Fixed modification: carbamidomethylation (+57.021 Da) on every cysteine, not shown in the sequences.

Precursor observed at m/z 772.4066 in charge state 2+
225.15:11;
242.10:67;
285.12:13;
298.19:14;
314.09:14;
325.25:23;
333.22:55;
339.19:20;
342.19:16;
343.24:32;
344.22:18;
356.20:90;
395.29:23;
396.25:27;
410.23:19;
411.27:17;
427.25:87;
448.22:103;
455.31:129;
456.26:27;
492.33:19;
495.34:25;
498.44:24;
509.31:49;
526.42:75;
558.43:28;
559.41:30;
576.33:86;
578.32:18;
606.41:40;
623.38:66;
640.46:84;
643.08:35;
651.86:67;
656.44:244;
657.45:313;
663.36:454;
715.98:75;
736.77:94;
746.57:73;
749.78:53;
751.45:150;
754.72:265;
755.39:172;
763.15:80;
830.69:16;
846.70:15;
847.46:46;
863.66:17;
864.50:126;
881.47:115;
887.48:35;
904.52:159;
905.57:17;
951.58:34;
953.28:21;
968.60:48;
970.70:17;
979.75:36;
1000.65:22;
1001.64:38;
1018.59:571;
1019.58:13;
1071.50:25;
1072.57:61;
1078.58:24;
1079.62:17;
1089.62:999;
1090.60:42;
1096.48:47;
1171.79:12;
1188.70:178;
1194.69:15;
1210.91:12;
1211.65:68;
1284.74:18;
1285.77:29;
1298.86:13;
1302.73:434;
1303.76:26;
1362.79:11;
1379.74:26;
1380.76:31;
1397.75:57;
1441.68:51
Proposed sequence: LQNVANQLSQDSVK, 0.99
Molecular formula: C64H110N20O24 | Monoisotopic mass: 1542.8002 Da | Precursor mass error: -1.0 ppm | Intensity explained: 72% | Bonds covered: 11 of 13 | Protein: NAD-dependent epimerase/dehydratase (NWMN_2375, A0A0H3KAF8) | Residues: 43-56 | Species: Staphylococcus aureus | Measured neutral mass: 1542.799 Da
Fragment annotation:
- b2-NH3+, 225.15
- b2+, 242.10
- y3+, 333.22
- b3-NH3+, 339.19
- b3+, 356.20
- a4+, 427.25
- y4+, 448.22
- b4+, 455.31
- b4+ isotope, 456.26
- a5+, 498.44
- b5-NH3+, 509.31
- b5+, 526.42
- y5-H2O+, 558.43
- y5-NH3+, 559.41
- y5+, 576.33
- b6-NH3+, 623.38
- b6+, 640.46
- y12++, 651.86
- y6+, 663.36
- y13++, 715.98
- b7-NH3+, 751.45
- b8-NH3+, 864.50
- b8+, 881.47
- y8-NH3+, 887.48
- y8+, 904.52
- y8+ isotope, 905.57
- b9-NH3+, 951.58
- b9+, 968.60
- y9-H2O+, 1000.65
- y9+, 1018.59
- y9+ isotope, 1019.58
- y10-H2O+, 1071.50
- y10-NH3+, 1072.57
- b10-H2O+, 1078.58
- y10+, 1089.62
- y10+ isotope, 1090.60
- b10+, 1096.48
- y11+, 1188.70
- b11+, 1211.65
- y12-H2O+, 1284.74
- y12-NH3+, 1285.77
- y12+, 1302.73
- y12+ isotope, 1303.76
- b13-H2O+, 1379.74
- b13-NH3+, 1380.76
- b13+, 1397.75

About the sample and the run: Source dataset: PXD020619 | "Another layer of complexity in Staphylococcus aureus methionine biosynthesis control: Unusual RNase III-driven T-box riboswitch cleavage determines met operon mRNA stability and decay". In terms of species, the sample is from Staphylococcus aureus subsp. aureus str. Newman. The digesting enzyme was trypsin. Low-resolution MS/MS; allow 0.5 m/z on fragment masses.